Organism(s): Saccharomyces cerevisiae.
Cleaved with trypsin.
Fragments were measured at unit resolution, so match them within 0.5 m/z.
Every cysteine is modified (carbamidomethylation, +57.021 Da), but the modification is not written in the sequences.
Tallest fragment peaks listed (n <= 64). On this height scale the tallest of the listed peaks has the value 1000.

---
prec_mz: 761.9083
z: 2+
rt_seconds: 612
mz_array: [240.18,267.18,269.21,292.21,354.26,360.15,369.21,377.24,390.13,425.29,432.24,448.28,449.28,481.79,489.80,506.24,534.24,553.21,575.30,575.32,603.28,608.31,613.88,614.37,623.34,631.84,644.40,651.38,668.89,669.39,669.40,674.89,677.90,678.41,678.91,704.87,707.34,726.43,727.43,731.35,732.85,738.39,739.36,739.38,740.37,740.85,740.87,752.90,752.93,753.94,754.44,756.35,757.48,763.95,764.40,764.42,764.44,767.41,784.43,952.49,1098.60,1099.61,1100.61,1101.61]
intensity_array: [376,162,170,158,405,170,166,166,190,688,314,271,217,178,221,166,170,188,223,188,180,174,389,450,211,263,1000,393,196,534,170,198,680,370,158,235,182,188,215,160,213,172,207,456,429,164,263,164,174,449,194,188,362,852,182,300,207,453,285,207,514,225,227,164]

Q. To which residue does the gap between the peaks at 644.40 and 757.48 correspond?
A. The gap equals 113.08 and corresponds to leucine or isoleucine (L/I), which has a residue mass of 113.08.

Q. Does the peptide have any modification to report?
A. None.

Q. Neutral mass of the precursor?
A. The expression (m/z − 1.00728) × 2 evaluates to 1521.802 Da.

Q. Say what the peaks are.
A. {"a3": 269.21, "y3": 377.24, "b4": 425.29, "y4": 448.28, "y11 2+": 613.88, "a6": 623.34, "y6": 644.40, "b6": 651.38, "y12 2+": 677.90, "y13 2+": 726.43, "a7": 738.39, "precursor-H2O 2+": 752.93, "y7": 757.48, "y10": 1098.60, "y10 13C": 1099.61}

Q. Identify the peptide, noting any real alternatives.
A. APQKPEDIPVATEK [confident]

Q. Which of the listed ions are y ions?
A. y3, y4, y6, y7, y10, y11, y12 and y13.

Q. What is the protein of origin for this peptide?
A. Flavoprotein-like protein YCP4 (YCP4, P25349), residues 52 to 65.

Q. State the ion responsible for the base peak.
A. m/z 644.40 corresponds to y6, i.e. the last 6 residues (PVATEK), charge 1+.

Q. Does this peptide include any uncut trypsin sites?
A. None.